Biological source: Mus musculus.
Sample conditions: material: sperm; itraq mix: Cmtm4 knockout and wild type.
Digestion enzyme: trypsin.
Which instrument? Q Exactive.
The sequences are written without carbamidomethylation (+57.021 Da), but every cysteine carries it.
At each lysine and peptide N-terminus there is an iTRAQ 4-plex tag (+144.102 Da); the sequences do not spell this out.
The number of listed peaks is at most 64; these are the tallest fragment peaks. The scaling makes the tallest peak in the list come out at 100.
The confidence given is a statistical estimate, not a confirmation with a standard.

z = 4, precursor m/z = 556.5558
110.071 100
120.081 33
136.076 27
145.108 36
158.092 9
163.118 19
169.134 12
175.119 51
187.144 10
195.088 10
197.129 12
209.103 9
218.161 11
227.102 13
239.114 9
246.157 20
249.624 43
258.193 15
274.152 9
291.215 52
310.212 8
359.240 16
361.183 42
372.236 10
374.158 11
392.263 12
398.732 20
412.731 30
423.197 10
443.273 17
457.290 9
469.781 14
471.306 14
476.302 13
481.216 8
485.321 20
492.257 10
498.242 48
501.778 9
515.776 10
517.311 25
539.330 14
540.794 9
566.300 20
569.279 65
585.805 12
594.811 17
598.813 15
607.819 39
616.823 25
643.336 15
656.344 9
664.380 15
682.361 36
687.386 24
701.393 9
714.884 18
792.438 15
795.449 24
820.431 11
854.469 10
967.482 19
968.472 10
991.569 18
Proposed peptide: TITGFQTHTTPVLLAHGER
Confidence: 99%
Mods: only the fixed ones
Elemental formula: C96[13C]3H159N28[15N]O29
Calculated monoisotopic mass: 2222.1930 Da
Error: +0.5 ppm
Cleavages seen: 14 of 18
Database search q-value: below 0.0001
Source protein: 26S proteasome non-ATPase regulatory subunit 2 (Psmd2, Q8VDM4)
Organism: Mus musculus
Neutral mass: 2222.194 Da
Stretches of unproven order: T3-G4, T7-H8, P11-V12, G17-E18
Marked peaks:
110.071 100 imm(H)
120.081 33 imm(F)
136.076 27 n/a
145.108 36 whole tag
158.092 9 y1-17
163.118 19 n/a
169.134 12 internal PV-28
175.119 51 y1
187.144 10 n/a
195.088 10 internal HG
197.129 12 internal PV
209.103 9 internal AH
218.161 11 a1
227.102 13 n/a
239.114 9 internal TH
246.157 20 b1
249.624 43 y4^2
258.193 15 n/a
274.152 9 n/a
291.215 52 n/a
310.212 8 internal PVL
359.240 16 b2
361.183 42 y3
372.236 10 n/a
374.158 11 n/a
392.263 12 n/a
398.732 20 n/a
412.731 30 n/a
423.197 10 n/a
443.273 17 n/a
457.290 9 n/a
469.781 14 n/a
471.306 14 n/a
476.302 13 n/a
481.216 8 y4-17
485.321 20 n/a
492.257 10 n/a
498.242 48 y4
501.778 9 n/a
515.776 10 b8^2
517.311 25 b4
539.330 14 n/a
540.794 9 n/a
566.300 20 b9^2
569.279 65 y5
585.805 12 n/a
594.811 17 n/a
598.813 15 n/a
607.819 39 b10-18^2
616.823 25 b10^2
643.336 15 n/a
656.344 9 b11-18^2
664.380 15 b5
682.361 36 y6
687.386 24 n/a
701.393 9 n/a
714.884 18 b12^2
792.438 15 b6
795.449 24 y7
820.431 11 n/a
854.469 10 n/a
967.482 19 n/a
968.472 10 n/a
991.569 18 y9